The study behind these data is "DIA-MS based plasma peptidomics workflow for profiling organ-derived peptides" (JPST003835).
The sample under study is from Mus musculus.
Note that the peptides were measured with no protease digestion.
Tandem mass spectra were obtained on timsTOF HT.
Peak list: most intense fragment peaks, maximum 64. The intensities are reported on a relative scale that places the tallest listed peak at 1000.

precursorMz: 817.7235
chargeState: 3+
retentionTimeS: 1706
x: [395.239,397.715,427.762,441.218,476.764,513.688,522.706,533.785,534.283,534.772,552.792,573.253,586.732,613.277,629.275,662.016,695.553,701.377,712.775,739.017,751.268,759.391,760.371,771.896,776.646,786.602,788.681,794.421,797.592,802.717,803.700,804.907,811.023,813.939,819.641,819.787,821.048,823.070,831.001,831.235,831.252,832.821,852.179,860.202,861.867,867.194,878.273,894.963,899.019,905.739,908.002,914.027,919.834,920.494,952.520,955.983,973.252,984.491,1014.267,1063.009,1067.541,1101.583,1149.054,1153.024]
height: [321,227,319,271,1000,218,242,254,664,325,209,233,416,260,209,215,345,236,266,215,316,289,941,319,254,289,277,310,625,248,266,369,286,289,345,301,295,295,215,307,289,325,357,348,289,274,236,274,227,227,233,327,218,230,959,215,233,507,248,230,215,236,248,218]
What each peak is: 441.218 [y3+], 952.520 [y8+], 476.764 [y8++], 1067.541 [y9+], 534.283 [y9++], 760.371 [y19+++], 586.732 [b10++]
Best match: GDPKEEEEEELVDPLTTVREH - low
Neutral mass: 2450.149 Da